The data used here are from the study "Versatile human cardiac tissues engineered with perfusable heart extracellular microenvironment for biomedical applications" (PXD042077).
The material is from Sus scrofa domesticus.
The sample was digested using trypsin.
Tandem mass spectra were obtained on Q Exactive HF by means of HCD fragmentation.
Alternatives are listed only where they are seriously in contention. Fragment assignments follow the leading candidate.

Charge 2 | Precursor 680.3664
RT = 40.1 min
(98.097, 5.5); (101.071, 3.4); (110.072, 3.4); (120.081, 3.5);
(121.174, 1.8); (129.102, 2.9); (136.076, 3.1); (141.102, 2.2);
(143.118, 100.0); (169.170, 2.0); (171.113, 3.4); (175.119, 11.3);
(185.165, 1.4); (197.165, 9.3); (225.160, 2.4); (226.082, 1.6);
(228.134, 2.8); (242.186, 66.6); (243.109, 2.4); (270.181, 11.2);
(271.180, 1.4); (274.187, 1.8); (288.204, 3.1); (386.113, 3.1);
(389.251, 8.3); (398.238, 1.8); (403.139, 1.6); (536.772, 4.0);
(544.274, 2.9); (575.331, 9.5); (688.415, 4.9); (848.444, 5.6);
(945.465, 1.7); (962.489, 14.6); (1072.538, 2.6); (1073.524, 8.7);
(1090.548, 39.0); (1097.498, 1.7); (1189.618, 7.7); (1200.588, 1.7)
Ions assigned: 101.071: Imm-Q, 143.118: a1, 171.113: b1, 175.119: y1, 228.134: internal VQ, 242.186: a2, 243.109: internal QN, 270.181: b2, 271.180: y2-NH3, 288.204: y2, 389.251: y3, 398.238: b3, 403.139: internal QNC(cam), 536.772: y8-H2O 2+, 575.331: y4, 688.415: y5, 848.444: y6, 945.465: y7-NH3, 962.489: y7, 1073.524: y8-NH3, 1090.548: y8, 1189.618: y9
Possible sequences:
- (cam)-LVQNC(cam)LWTLR (0.85)
PTMs: carbamidomethylation on the N-terminus and carbamidomethylation on C5; Chemical formula: C60H98N18O16S; Calculated mass: 1358.7129 Da; Explained intensity: 86%; Backbone bonds with an ion: 9 of 9; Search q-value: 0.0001; Observed mass: 1358.718 Da; Residues the ladder does not order: none